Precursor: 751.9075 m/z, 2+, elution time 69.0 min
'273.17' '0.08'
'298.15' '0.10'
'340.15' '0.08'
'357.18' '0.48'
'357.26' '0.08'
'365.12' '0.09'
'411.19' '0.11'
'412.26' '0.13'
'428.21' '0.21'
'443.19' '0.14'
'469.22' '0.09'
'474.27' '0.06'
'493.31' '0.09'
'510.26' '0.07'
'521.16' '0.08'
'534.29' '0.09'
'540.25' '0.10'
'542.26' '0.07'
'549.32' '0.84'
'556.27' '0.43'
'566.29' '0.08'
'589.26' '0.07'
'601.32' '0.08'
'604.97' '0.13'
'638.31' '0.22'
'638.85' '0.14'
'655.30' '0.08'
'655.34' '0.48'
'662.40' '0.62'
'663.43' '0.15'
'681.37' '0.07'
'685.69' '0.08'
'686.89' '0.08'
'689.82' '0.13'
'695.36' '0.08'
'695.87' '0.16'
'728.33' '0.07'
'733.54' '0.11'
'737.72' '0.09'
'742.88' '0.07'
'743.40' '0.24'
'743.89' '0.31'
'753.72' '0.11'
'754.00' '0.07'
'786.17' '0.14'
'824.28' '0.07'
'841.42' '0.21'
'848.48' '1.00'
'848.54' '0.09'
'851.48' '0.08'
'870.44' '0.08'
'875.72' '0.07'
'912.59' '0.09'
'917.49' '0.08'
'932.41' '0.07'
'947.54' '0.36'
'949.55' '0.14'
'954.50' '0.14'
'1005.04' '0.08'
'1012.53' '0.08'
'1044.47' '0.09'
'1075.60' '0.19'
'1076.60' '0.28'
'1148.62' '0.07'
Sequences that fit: {"INEAQVWIGGFIR": "99%"}
Theoretical neutral mass: 1501.8041 Da; Mass error: -2.5 ppm; Intensity explained: 55%; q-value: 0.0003; From protein: PRG3 protein (PRG3, A4IFV9); Measured neutral mass: 1501.800 Da
Peak labels: 340.15 (b3-NH3), 357.18 (b3), 411.19 (b4-NH3), 428.21 (b4), 443.19 (int NEAQ), 549.32 (y5), 556.27 (b5), 638.31 (b6-NH3), 655.34 (b6), 662.40 (y6), 695.36 (y12++), 743.40 (prec-NH3++), 841.42 (b7), 848.48 (y7), 947.54 (y8), 954.50 (b8), 1075.60 (y9)

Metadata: Species sampled: Bos taurus. Experimental condition: material: feces; setting: rewilded free-ranging herd, forest and coastal foraging; extract: microbial cell protein, in-gel tryptic digest. Digested with trypsin. Note that the instrument was timsTOF Pro.